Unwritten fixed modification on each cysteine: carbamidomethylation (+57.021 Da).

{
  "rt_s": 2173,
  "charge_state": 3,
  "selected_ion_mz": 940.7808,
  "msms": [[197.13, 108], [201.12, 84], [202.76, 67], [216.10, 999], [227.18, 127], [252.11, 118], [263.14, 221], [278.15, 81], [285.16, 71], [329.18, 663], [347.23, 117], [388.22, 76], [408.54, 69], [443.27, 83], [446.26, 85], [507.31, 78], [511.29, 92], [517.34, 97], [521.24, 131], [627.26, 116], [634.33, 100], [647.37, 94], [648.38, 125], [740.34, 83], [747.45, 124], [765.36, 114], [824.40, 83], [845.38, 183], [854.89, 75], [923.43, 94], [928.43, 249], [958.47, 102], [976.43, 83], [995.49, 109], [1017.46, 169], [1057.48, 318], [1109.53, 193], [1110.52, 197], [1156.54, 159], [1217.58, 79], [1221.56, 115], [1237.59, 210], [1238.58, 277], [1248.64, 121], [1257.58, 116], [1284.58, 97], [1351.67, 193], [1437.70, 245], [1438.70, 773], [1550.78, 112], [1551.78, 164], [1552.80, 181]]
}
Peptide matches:
1. LGNIHIVEEENSNNTVEYMLNEMK 0.90
PTMs: none
Elemental formula: C119H190N32O43S2
Monoisotopic mass: 2819.3106 Da
Precursor error: +3.5 ppm
Explained intensity: 19%
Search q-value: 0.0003
Ion assignments:
| m/z | ion |
|---|---|
| 1057.48 | y8 |
| 928.43 | y7 |
| 1156.54 | y9 |
| 521.24 | y4 |
| 648.38 | b6 |
| 747.45 | b7 |
| 1248.64 | b11 |
| 1257.58 | y10 |
| 765.36 | y6 |
| 634.33 | y5 |
| 278.15 | y2 |

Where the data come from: Sample conditions: organism: Plasmodium falciparum; strain: NF54; extract: streptavidin pull-down of biotinylated proteins; method: nanoLC-MS/MS Orbitrap Exploris 480 DDA positive mode. The digesting enzyme was trypsin. Fragmentation used: HCD.